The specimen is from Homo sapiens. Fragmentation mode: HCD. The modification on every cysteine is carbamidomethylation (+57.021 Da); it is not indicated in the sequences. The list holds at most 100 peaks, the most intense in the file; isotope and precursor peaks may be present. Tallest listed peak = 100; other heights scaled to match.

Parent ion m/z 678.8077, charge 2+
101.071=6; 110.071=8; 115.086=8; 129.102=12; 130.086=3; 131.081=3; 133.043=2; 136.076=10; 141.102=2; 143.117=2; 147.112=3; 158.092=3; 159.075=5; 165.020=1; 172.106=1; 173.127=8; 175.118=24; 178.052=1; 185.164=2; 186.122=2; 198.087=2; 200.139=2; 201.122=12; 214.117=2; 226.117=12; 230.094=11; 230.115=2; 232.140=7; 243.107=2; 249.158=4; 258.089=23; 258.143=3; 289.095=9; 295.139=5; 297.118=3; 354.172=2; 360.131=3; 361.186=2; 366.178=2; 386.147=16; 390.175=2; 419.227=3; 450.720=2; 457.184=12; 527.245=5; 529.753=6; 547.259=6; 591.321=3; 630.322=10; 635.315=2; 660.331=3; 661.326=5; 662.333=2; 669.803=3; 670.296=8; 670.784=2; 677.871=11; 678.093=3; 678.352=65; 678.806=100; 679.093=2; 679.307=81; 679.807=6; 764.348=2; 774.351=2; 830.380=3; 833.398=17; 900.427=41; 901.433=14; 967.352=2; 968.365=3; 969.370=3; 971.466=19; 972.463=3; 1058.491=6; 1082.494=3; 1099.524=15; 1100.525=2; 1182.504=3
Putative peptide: PCQAPQQWEGR
Est. probability: 99%
Chemical formula: C57H85N19O18S; Theoretical neutral mass: 1355.6041 Da; Cleavages seen: 7 of 10; Measured neutral mass: 1355.601 Da; Order not shown by the fragments: P1-C2, P5-Q7
Identified fragments: 175.118 (y1), 232.140 (y2), 361.186 (y3), 547.259 (y4), 900.427 (y7), 450.720 (y7++), 971.466 (y8), 1099.524 (y9), 258.089 (b2), 386.147 (b3), 457.184 (b4), 1182.504 (b10), 158.092 (y1-NH3), 1082.494 (y9-NH3), 230.094 (a2), 669.803 (prec-H2O++), 670.296 (prec-NH3++), 678.806 (prec++), 226.117 (int PQ), 289.095 (int CQ), 360.131 (int CQA), 101.071 (imm. Q), 133.043 (imm. C(cam)), 679.307 (prec++ iso1), 679.807 (prec++ iso2), 901.433 (y7 iso1), 972.463 (y8 iso1), 1100.525 (y9 iso1)